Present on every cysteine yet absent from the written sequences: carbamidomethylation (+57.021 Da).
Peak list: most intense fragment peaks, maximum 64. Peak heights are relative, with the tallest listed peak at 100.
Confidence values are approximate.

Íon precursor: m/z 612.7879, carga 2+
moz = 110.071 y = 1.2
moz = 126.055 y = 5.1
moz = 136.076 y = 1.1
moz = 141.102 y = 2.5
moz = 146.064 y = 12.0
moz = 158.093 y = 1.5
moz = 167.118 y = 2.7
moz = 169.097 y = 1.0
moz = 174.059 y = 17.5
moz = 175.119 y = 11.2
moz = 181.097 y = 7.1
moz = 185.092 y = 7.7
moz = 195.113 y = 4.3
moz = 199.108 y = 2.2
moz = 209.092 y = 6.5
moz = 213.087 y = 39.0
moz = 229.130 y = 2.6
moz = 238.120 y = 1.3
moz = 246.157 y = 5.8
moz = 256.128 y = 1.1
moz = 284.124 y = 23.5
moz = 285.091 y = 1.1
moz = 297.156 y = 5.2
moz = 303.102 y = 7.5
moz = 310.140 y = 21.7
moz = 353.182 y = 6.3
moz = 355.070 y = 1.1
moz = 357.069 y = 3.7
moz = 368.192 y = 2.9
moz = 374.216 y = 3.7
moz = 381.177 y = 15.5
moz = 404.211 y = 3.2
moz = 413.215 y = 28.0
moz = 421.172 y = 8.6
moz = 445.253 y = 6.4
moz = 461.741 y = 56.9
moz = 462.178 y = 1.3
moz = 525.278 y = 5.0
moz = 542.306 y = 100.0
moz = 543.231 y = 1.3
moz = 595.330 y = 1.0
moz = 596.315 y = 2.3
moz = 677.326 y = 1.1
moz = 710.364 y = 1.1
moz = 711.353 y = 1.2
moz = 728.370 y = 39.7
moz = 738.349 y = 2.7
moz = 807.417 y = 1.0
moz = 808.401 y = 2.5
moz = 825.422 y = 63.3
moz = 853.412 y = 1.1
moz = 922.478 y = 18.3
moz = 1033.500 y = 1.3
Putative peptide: (ac)-MEPPDAPAQAR
Confidence: high, 99%
Mods: acetylation on the N-terminus
Formula: C51H81N15O18S
Calculated monoisotopic mass: 1223.5605 Da
Bond coverage: 9 of 10
Protein match: Basal cell adhesion molecule (BCAM, P50895)
Order not shown by the fragments: D5-A6
Peak identities: 141.102 -> int(AP-CO); 146.064 -> a1; 158.093 -> y1-NH3; 167.118 -> int(PP-CO); 169.097 -> int(AP); 174.059 -> b1; 175.119 -> y1; 185.092 -> int(PD-CO); 195.113 -> int(PP); 213.087 -> int(PD); 229.130 -> y2-NH3; 246.157 -> y2; 284.124 -> int(PDA); 285.091 -> b2-H2O; 297.156 -> int(PAQ); 303.102 -> b2; 310.140 -> int(PPD); 368.192 -> int(APAQ); 374.216 -> y3; 381.177 -> int(PPDA); 404.211 -> y8-H2O++; 413.215 -> y8++; 445.253 -> y4; 461.741 -> y9++; 525.278 -> y5-NH3; 542.306 -> y5; 596.315 -> y6-NH3; 710.364 -> y7-H2O; 728.370 -> y7; 807.417 -> y8-H2O; 808.401 -> y8-NH3; 825.422 -> y8; 922.478 -> y9; 1033.500 -> y10-H2O

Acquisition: The sample derives from Homo sapiens. Digestion: trypsin. Fragmentation used: HCD.